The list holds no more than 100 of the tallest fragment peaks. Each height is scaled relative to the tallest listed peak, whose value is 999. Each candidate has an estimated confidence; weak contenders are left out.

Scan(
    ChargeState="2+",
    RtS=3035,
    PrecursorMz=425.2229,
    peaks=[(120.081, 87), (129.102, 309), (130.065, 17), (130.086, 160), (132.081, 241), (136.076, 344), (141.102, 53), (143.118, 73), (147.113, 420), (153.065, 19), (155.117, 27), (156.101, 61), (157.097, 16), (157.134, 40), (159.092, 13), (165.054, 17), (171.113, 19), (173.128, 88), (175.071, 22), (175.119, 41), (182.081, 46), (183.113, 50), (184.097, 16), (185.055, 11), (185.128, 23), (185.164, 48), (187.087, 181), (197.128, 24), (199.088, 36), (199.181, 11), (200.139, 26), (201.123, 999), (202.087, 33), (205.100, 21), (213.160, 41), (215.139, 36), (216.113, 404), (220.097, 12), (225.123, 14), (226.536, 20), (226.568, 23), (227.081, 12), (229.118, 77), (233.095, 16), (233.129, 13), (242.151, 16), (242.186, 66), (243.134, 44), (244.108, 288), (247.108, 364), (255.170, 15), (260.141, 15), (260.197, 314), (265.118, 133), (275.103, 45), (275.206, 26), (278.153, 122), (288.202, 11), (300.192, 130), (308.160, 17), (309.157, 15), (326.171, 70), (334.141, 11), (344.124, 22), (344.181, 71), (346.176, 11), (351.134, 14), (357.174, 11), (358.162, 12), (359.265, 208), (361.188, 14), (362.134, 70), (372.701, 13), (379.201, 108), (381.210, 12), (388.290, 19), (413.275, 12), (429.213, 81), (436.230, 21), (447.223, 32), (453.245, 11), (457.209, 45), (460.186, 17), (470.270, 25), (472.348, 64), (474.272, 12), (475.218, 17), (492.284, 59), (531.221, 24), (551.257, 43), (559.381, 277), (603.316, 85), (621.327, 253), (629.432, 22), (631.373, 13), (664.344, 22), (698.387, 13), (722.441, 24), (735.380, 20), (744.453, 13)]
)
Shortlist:
1. DIELTMK (confidence 0.95)
Chemical formula: C36H64N8O13S
Precursor mass error: -0.1 ppm
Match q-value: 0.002
Protein: Reverse gyrase (rgy, H9UDK4)
Neutral mass: 848.431 Da
Ion assignments: a2 (201.123); y1 (147.113); y1-H2O (129.102); y5 (621.327); y1-NH3 (130.086); y2 (278.153); y3 (379.201); y5-H2O (603.316); b2 (229.118); internal ELT (344.181); internal ELT-H2O (326.171); y4 (492.284); internal ELTM (475.218); y2-H2O (260.141); y3-H2O (361.188); y4-H2O (474.272); b3 (358.162)
Likely co-fragmented peptide: SPQM[Oxidation]ALGAIIKK, 3+, precursor 424.92. Ions: y2 (275.206); y3 (388.290); b4 (460.186); b5 (531.221); y6 (629.432)

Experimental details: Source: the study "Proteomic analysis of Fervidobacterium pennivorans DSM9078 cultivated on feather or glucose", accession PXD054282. The origin of the sample is Fervidobacterium pennivorans DSM 9078. Recorded for this sample: strain: DSM 9078; genome: CP003260. Protease: trypsin. Tandem mass spectra were obtained on Orbitrap Exploris 480.